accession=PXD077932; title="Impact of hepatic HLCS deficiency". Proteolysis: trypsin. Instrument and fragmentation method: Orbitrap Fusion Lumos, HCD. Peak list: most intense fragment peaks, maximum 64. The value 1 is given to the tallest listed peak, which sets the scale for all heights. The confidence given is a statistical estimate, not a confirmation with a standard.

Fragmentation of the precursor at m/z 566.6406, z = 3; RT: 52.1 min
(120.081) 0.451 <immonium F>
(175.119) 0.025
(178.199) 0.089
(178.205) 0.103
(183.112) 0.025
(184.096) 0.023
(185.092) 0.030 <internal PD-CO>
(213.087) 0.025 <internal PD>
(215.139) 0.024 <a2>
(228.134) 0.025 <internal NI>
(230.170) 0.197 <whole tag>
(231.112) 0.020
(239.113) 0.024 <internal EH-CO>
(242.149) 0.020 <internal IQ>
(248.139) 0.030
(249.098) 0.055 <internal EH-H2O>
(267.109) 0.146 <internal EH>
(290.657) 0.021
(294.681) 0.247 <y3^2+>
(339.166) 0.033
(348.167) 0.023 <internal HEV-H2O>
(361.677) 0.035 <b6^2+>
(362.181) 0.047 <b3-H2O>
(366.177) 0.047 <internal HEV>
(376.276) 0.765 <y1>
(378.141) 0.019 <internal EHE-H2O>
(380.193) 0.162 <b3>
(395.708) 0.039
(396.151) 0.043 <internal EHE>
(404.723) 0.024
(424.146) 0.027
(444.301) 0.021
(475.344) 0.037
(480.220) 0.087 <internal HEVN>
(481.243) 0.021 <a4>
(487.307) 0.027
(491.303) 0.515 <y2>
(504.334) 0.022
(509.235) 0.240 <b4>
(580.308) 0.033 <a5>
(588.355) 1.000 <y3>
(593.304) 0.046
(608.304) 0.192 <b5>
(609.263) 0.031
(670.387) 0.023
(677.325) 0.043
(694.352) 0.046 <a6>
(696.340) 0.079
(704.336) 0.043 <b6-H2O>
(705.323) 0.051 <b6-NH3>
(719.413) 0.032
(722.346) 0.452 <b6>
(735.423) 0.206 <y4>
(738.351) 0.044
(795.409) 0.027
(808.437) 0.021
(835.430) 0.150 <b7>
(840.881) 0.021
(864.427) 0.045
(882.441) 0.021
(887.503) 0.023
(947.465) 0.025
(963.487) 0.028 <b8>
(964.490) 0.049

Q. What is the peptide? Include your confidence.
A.
- LEHEVNIQFPDK[TMT6plex] [secure, 99%]

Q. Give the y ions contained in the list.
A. y1, y2, y3 and y4.

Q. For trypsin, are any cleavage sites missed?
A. Missed sites: 0.

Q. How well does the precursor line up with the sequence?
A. Referenced to the computed m/z of 566.6402, the error is +0.7 ppm.

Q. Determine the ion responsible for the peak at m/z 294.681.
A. m/z 294.681, ion y3^2+, the last 3 residues (PDK), charge 2+.